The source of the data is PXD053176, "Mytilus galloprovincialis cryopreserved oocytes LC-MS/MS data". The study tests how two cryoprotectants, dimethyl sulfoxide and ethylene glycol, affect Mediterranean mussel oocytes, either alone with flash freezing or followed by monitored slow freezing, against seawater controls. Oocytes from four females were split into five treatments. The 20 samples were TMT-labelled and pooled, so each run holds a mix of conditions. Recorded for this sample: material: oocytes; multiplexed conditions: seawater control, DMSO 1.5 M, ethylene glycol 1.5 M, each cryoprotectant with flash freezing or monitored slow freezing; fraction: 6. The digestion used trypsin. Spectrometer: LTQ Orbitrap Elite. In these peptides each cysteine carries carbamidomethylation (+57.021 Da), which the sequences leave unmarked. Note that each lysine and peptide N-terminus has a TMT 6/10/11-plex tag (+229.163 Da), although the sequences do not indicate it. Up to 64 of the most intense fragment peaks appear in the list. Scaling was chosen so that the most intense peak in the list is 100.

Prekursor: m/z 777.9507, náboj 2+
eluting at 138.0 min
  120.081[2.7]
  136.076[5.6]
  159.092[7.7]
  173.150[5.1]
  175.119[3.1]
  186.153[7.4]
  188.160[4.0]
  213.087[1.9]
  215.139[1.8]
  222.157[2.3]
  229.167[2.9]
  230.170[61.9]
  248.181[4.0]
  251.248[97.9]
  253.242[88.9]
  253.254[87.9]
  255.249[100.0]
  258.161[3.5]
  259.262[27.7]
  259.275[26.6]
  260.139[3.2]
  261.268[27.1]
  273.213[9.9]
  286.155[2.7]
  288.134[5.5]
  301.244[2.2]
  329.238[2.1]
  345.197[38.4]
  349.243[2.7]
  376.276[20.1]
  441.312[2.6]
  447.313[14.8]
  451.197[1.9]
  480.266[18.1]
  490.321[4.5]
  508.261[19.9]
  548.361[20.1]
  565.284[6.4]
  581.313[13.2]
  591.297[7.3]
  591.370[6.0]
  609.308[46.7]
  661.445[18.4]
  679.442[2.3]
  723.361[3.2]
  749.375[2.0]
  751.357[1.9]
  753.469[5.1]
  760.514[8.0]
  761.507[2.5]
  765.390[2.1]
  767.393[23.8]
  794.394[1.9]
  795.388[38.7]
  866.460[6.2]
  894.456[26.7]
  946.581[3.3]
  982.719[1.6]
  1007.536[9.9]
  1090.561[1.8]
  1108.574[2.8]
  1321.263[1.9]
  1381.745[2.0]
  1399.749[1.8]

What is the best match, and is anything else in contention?
DYTWVITAK
Probability correct: 0.99

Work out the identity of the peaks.
136.076 -> immonium Y | 159.092 -> immonium W | 230.170 -> cleaved tag | 345.197 -> b1 | 376.276 -> y1 | 447.313 -> y2 | 451.197 -> internal YTW | 480.266 -> a2 | 508.261 -> b2 | 548.361 -> y3 | 581.313 -> a3 | 591.297 -> b3-H2O | 609.308 -> b3 | 661.445 -> y4 | 760.514 -> y5 | 767.393 -> a4 | 795.388 -> b4 | 866.460 -> a5 | 894.456 -> b5 | 1007.536 -> b6

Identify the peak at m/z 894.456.
The ion at m/z 894.456 is b5, corresponding to the first 5 residues (DYTWV), charge 1+.

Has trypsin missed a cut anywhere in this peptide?
There are none.

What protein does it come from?
CSMD (MGAL_10B076815, A0A8B6GEX6), residues 309 to 317.